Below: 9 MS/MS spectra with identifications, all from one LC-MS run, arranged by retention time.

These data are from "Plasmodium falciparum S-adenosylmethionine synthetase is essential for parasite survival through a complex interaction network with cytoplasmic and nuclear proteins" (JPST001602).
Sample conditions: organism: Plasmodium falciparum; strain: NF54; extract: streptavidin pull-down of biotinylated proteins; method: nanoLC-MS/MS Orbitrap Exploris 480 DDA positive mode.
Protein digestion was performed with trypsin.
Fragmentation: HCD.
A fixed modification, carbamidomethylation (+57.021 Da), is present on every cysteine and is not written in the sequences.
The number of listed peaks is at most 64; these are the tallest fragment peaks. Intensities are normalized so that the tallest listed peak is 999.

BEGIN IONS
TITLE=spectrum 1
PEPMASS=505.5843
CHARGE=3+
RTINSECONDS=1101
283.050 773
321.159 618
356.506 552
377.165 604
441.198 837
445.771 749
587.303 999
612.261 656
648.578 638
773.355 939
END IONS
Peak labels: y3 = 377.165, y5 = 587.303, y7 = 773.355, b5-NH3 = 612.261, internal PLDD = 441.198
ID: KEEQNIGEPLDDK [90%]
Backbone bonds with an ion: 3 of 12 | Neutral mass: 1513.731 Da | Order not shown by the fragments: K1-I6, G7-E8, P9-L10, D11-K13

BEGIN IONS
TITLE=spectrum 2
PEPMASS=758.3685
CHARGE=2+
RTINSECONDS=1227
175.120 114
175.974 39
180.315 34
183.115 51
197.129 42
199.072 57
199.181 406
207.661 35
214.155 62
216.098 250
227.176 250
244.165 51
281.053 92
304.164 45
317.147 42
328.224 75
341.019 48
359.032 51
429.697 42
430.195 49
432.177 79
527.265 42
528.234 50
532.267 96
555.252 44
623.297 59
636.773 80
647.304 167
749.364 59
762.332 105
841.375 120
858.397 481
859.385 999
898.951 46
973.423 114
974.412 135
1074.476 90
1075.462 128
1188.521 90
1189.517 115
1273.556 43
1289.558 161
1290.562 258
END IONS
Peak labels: y1 = 175.120, y2 = 304.164, y4 = 532.267, y5 = 647.304, y7 = 858.397, y7^2 = 429.697, y8 = 973.423, y9 = 1074.476, y10 = 1188.521, y11 = 1289.558, b2 = 227.176, b3 = 328.224, y7-NH3 = 841.375, y11-NH3^2 = 636.773, a2 = 199.181, parent-H2O^2 = 749.364, internal TN = 216.098, internal TNT = 317.147, internal TNTD = 432.177, y10+i = 1189.517
ID: ILTNTDPNDEVER [99%]
Backbone bonds with an ion: 9 of 12 | Neutral mass: 1514.722 Da | Order not shown by the fragments: P7-N8, E10-V11

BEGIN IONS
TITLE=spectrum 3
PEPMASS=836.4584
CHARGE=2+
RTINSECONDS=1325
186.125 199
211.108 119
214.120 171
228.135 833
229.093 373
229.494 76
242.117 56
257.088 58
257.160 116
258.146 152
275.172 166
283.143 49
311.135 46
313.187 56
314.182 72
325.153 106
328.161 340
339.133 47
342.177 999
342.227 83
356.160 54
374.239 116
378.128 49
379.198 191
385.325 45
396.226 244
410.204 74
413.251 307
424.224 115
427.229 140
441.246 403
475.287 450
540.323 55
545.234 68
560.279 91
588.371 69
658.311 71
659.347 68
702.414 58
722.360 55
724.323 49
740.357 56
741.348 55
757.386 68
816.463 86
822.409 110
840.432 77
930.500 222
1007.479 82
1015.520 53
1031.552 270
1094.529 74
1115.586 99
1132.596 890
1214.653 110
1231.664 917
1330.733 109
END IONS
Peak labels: y2 = 275.172, y3 = 374.239, y4 = 475.287, y5 = 588.371, y6 = 702.414, y7 = 816.463, y8 = 930.500, y9 = 1031.552, y10 = 1132.596, y11 = 1231.664, y12 = 1330.733, b2 = 228.135, b3 = 342.177, b4 = 441.246, y2-H2O = 257.160, y2-NH3 = 258.146, b2-NH3 = 211.108, b3-NH3 = 325.153, b4-NH3 = 424.224, a3 = 314.182, a4 = 413.251, internal NV-CO = 186.125, internal NV = 214.120, internal NN = 229.093, internal NVV = 313.187, internal NNV = 328.161, internal NNVV = 427.229
ID: INNVVTTNNNITVQK [99%]
Backbone bonds with an ion: 12 of 14 | Neutral mass: 1670.902 Da | Order not shown by the fragments: I1-N2, Q14-K15

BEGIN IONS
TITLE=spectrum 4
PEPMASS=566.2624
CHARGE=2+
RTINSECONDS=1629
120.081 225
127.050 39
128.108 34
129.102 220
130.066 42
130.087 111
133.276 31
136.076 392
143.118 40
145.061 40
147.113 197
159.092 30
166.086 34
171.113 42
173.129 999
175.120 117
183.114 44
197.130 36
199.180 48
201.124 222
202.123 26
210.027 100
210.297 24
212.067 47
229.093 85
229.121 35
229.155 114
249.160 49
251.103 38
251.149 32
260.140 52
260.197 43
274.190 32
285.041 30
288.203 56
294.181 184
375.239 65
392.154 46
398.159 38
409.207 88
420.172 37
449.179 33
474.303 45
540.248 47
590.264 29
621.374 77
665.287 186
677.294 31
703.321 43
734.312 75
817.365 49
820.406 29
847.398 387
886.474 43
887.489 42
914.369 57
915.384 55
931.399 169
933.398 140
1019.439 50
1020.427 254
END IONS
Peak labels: y1 = 147.113, y2 = 294.181, y3 = 409.207, y4 = 540.248, y5 = 703.321, y6 = 817.365, y7 = 931.399, b2 = 201.124, y1-H2O = 129.102, y1-NH3 = 130.087, y7-NH3 = 914.369, b2-H2O = 183.114, a2 = 173.129, internal NN = 229.093, internal NNY = 392.154, immonium F = 120.081, immonium Y = 136.076
ID: SINNYMDFK [99%]
Backbone bonds with an ion: 7 of 8 | Neutral mass: 1130.510 Da | Order not shown by the fragments: S1-I2

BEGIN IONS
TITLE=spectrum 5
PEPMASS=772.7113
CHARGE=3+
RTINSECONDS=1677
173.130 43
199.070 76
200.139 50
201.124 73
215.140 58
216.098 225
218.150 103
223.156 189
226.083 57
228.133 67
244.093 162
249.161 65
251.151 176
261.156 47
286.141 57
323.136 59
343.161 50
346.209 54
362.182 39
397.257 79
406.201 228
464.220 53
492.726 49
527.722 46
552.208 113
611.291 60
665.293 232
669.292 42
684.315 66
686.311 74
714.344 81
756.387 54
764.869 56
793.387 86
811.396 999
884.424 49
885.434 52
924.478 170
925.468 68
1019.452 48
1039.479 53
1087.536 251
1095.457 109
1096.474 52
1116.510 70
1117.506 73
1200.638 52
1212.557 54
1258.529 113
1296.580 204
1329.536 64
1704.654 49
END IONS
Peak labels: y3 = 397.257, y6 = 714.344, y7 = 811.396, y7^2 = 406.201, y8 = 924.478, y9 = 1087.536, y10 = 1200.638, b2 = 244.093, b7 = 686.311, y7-H2O = 793.387, y13-H2O^2 = 756.387, b2-H2O = 226.083, b7-NH3 = 669.292, b12-NH3 = 1212.557, a2 = 216.098, internal NL-CO = 200.139, internal LT = 215.140, internal HI-CO = 223.156, internal NL = 228.133, internal HI = 251.151, internal PSDDH = 552.208, internal PSDDHI = 665.293
ID: NEGGTNLTNTNIYIPSDDHIK [90%]
Backbone bonds with an ion: 8 of 20 | Neutral mass: 2315.112 Da | Order not shown by the fragments: N1-E2, G3-L7, T8-N11, S16-D18, H19-K21

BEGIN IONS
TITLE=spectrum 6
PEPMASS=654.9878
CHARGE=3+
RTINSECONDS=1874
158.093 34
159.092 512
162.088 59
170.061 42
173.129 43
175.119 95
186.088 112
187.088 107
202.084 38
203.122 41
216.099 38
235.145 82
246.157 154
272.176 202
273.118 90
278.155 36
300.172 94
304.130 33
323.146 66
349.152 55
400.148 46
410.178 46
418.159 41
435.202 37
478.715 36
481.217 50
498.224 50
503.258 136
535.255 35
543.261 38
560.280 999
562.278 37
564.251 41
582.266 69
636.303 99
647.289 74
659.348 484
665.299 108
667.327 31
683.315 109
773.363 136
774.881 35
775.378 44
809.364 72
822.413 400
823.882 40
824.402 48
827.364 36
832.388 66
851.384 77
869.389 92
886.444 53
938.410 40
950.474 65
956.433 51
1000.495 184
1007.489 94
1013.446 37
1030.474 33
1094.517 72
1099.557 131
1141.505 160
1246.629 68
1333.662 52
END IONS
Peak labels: y2 = 278.155, y4 = 535.255, y5 = 636.303, y6 = 773.363, y7 = 886.444, y8 = 1000.495, y9 = 1099.557, y10 = 1246.629, y11 = 1333.662, y11^2 = 667.327, y13^2 = 774.881, y14^2 = 832.388, b2 = 300.172, y14-NH3^2 = 823.882, a2 = 272.176, internal NSF = 349.152, internal DTNS = 418.159, immonium W = 159.092, y13^2+i = 775.378
ID: IWDTNSFVNLHTEQMK [98%]
Backbone bonds with an ion: 11 of 15 | Neutral mass: 1961.942 Da | Order not shown by the fragments: I1-W2, T4-N5, E13-Q14, M15-K16

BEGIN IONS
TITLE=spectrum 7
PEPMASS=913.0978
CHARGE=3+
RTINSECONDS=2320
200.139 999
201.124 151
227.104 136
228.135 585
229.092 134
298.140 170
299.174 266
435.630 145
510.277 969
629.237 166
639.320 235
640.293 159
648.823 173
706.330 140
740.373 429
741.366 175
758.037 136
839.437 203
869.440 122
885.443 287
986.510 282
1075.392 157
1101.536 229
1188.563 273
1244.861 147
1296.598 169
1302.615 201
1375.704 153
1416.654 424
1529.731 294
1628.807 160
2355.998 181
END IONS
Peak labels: y4 = 510.277, y5 = 639.320, y6 = 740.373, y7 = 839.437, y8 = 986.510, y9 = 1101.536, y10 = 1188.563, y11 = 1302.615, y12 = 1416.654, y13 = 1529.731, y14 = 1628.807, b2 = 228.135, b3 = 299.174, a2 = 200.139, internal VT = 201.124, internal EP = 227.104, internal NN = 229.092
ID: NLACNNFFQVLNNSDFVTEPHTR [99%]
Backbone bonds with an ion: 13 of 22 | Neutral mass: 2736.272 Da | Order not shown by the fragments: N1-L2, C4-Q9, P20-R23

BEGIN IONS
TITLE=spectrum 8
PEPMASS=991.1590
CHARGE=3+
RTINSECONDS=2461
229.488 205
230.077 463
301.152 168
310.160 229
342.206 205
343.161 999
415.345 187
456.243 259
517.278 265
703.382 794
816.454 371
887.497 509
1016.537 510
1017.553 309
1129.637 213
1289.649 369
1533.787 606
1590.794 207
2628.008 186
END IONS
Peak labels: y4 = 517.278, y6 = 703.382, y7 = 816.454, y8 = 887.497, y9 = 1016.537, y10 = 1129.637, y11 = 1289.649, y14 = 1590.794, b2 = 230.077, b3 = 343.161, b4 = 456.243, internal SVN = 301.152, internal DII = 342.206
ID: NDIIVFDEAHNIDSVCLEALSVNIDR [90%]
Backbone bonds with an ion: 11 of 25 | Neutral mass: 2970.455 Da | Order not shown by the fragments: N1-D2, V5-I12, D13-V15, S21-V22, N23-R26

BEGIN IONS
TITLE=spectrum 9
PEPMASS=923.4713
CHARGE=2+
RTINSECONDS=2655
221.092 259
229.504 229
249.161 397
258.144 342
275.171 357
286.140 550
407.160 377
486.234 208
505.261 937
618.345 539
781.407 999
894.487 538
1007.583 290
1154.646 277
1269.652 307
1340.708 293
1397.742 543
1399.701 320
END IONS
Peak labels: y2 = 275.171, y4 = 505.261, y5 = 618.345, y6 = 781.407, y7 = 894.487, y8 = 1007.583, y9 = 1154.646, y11 = 1340.708, y12 = 1397.742, b3 = 286.140, a3 = 258.144, internal YG = 221.092
ID: GDIYGADFLLYITEQK [99%]
Backbone bonds with an ion: 10 of 15 | Neutral mass: 1844.928 Da | Order not shown by the fragments: G1-I3, A6-D7, T13-E14, Q15-K16